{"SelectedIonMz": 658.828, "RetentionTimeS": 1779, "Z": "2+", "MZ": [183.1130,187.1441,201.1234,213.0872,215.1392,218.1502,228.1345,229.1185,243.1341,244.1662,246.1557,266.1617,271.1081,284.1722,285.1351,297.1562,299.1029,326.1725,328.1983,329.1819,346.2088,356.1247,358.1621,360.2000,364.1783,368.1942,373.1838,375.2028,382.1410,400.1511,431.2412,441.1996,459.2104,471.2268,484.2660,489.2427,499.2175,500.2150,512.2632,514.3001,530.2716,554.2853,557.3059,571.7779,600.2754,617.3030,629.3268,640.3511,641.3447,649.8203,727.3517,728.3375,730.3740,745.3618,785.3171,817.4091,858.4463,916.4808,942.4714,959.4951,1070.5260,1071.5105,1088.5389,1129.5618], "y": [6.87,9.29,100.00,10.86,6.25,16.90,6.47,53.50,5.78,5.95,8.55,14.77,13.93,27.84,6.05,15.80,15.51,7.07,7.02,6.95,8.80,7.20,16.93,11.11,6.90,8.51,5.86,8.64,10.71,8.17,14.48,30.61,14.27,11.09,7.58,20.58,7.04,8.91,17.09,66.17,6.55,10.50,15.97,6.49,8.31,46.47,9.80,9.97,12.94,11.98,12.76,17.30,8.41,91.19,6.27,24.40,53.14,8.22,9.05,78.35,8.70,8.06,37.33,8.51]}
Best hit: DLETLQQENAR (firm)
Modified residues: none
Theoretical neutral mass: 1315.6368 Da
Bond coverage: 8 of 10
Protein match: Putative cell fusion protein (CTHT_0014600, G0S1S1)
Protein positions: 1327-1337
Ion assignments: 187.1441 -> internal TL-CO, 201.1234 -> a2, 215.1392 -> internal TL, 229.1185 -> b2, 243.1341 -> internal LE, 246.1557 -> y2, 358.1621 -> b3, 360.2000 -> y3, 364.1783 -> y6-H2O(2+), 373.1838 -> y6(2+), 441.1996 -> b4-H2O, 459.2104 -> b4, 489.2427 -> y4, 500.2150 -> internal QQEN, 554.2853 -> b5-H2O, 600.2754 -> y5-NH3, 617.3030 -> y5, 649.8203 -> precursor-H2O(2+), 727.3517 -> y6-H2O, 728.3375 -> y6-NH3, 745.3618 -> y6, 858.4463 -> y7, 942.4714 -> y8-NH3, 959.4951 -> y8, 1070.5260 -> y9-H2O, 1088.5389 -> y9

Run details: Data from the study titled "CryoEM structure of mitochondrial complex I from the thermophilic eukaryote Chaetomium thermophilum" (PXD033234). Sample source (organism): Thermochaetoides thermophila. Recorded for this sample: material: purified mitochondrial complex I. The digest was prepared with trypsin. Spectra were recorded on Orbitrap Fusion Lumos using HCD fragmentation.